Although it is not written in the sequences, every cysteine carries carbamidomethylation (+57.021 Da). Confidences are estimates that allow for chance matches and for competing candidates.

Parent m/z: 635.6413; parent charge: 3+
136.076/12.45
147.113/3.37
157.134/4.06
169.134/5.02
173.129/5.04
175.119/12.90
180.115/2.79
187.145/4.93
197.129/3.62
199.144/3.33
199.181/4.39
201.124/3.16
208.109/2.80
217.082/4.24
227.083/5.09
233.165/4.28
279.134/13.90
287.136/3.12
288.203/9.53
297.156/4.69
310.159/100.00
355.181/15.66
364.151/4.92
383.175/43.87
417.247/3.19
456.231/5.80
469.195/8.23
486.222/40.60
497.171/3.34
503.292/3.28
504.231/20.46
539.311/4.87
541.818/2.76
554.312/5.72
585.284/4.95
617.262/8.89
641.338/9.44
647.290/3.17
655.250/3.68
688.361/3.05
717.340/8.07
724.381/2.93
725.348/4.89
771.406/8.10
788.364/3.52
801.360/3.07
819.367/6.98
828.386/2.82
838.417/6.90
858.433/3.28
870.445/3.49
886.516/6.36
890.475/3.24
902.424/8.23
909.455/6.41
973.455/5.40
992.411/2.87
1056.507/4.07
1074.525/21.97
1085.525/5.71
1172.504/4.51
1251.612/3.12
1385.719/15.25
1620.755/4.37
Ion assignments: 175.12 [y(1) +R]; 288.20 [y(2) +I]; 417.25 [y(3) +E]; 554.31 [y(4) +H]; 641.34 [y(5) +S]; 788.36 [y(6) +M[Oxidation]]; 902.42 [y(7) +N]; 973.46 [y(8) +A]; 725.35 [y(12)^2]; 456.23 [b(2) +TK[Biotin]]; 819.37 [b(5) +SEF]; 838.42 [y(7)-CH4SO]; 909.46 [y(8)-CH4SO]; 801.36 [b(5)-H2O]
Best hit: TK[Biotin]SEFLANM[Oxidation]SHEIR
Posterior probability: 40%

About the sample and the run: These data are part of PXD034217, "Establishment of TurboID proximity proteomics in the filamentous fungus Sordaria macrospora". The sample was sourced from Sordaria macrospora. The sample: material: mycelium; medium: Sordaria Westergaard's medium with 50 nM biotin and 40 mg/L arginine; time: 4 days growth; treatment: biotin boost 10 µM, 30 min; extract: biotin affinity purification (Strep-Tactin). Enzyme used for proteolysis: trypsin. The peptides were measured on Q Exactive HF. Peaks come from MaxQuant's processed lists, in which most multiply charged fragments are given as 1+.